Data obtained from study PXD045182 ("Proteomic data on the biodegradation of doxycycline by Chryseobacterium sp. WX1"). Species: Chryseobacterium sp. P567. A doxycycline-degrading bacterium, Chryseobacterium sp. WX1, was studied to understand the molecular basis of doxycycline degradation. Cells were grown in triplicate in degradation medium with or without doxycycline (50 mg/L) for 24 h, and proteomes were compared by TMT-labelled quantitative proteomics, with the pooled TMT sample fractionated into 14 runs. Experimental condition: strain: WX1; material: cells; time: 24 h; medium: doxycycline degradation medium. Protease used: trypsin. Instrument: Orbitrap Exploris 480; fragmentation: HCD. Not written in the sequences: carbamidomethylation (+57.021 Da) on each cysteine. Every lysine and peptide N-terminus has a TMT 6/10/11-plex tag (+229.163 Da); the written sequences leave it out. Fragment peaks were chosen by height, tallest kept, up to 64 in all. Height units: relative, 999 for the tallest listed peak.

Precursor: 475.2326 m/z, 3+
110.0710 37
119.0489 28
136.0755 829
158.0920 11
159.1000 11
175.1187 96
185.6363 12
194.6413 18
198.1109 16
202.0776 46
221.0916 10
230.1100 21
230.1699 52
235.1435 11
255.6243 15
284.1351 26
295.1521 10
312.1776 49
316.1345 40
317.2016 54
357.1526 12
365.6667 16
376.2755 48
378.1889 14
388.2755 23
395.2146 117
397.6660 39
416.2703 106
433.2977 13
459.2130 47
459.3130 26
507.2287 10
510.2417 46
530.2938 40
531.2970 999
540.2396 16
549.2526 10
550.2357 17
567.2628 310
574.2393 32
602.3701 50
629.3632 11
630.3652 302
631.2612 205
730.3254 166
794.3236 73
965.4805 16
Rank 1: SVDVYGDM(ox)HR, high, 99%
Monoisotopic mass: 1422.6765 Da
Mass error: -0.3 ppm
Intensity explained: 91%
Cleavages seen: 9 of 9
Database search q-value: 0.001
Precursor neutral mass: 1422.676 Da
Assignments:
ion	m/z
y1	175.1187
y2	312.1776
y3	459.2130
y3^2+	230.1100
y4	574.2393
y5	631.2612
y5^2+	316.1345
y6	794.3236
y6^2+	397.6660
b1	317.2016
b2	416.2703
b3	531.2970
b4	630.3652
b7	965.4805
y1-NH3	158.0920
y2-NH3	295.1521
y3-CH4SO	395.2146
y3-CH4SO^2+	198.1109
y4-CH4SO	510.2417
y5-CH4SO	567.2628
y5-CH4SO^2+	284.1351
y6-CH4SO	730.3254
y6-CH4SO^2+	365.6667
a2	388.2755
a4	602.3701
int. YG	221.0916
Imm-H	110.0710
Imm-Y	136.0755
whole tag	230.1699